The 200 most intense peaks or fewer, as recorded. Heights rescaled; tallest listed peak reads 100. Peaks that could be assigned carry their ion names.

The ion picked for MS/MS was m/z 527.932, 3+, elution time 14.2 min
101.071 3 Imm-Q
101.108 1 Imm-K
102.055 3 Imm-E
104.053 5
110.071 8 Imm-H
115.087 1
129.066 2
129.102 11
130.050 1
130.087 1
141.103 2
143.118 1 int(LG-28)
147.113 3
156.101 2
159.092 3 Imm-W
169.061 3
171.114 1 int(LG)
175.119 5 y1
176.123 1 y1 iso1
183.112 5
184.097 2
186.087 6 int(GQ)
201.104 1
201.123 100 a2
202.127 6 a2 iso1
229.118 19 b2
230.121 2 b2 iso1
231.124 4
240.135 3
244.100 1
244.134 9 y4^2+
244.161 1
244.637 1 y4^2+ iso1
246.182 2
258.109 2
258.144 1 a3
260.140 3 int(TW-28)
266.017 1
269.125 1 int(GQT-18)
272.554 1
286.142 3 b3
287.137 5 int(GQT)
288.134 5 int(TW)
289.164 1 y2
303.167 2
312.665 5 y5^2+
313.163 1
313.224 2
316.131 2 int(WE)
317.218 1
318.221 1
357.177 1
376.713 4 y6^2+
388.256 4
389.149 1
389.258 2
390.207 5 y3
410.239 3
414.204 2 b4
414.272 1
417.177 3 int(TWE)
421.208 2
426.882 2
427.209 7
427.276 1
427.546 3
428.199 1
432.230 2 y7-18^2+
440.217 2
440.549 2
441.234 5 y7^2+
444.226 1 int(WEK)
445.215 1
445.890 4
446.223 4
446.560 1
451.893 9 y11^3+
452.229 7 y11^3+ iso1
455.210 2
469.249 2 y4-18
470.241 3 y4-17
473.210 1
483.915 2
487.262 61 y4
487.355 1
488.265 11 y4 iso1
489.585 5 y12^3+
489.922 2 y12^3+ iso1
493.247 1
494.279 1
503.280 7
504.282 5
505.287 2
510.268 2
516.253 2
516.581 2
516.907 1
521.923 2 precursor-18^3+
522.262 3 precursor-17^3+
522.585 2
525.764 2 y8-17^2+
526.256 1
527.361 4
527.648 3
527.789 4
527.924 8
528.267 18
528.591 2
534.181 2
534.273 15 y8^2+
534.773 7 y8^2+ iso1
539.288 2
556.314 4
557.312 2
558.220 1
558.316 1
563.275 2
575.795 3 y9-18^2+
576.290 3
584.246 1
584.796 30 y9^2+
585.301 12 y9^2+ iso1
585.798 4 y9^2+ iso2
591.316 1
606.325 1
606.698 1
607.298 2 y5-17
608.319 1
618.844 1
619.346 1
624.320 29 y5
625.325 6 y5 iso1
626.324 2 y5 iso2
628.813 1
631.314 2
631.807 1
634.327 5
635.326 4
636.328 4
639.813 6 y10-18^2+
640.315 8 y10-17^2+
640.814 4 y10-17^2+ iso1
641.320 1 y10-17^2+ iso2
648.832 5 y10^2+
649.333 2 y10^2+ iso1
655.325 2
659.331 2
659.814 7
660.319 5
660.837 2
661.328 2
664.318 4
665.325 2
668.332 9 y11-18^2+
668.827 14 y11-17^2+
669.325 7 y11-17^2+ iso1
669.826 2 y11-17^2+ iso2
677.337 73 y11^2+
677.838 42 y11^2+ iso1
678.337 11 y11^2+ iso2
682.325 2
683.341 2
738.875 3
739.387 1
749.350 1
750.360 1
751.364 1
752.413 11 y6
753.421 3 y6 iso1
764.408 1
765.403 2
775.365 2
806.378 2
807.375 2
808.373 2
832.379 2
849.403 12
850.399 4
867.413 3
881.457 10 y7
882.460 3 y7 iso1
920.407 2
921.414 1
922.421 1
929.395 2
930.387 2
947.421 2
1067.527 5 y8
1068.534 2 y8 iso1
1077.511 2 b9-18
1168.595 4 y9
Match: DLGQTWEKHPTNR - 0.99
Calculated monoisotopic mass: 1580.7696 Da; Share of listed intensity explained: 68%; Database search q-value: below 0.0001; Protein's organism: Akkermansia muciniphila; Residues whose order the peaks leave open: none
Probably mixed in: KALNECNGDMDAAVK, 3+, precursor 526.91. Ions: y1 147.113, y2 246.182, b3 313.224, y3 317.218, y4 388.256, y5 503.280, y6 634.327, y7 749.350

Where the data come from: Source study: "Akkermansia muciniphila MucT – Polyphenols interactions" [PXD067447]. Sample organism: Akkermansia muciniphila ATCC BAA-835. Protease used: trypsin. The peptide ions were fragmented by HCD; the mass spectrometer was Orbitrap Exploris 480.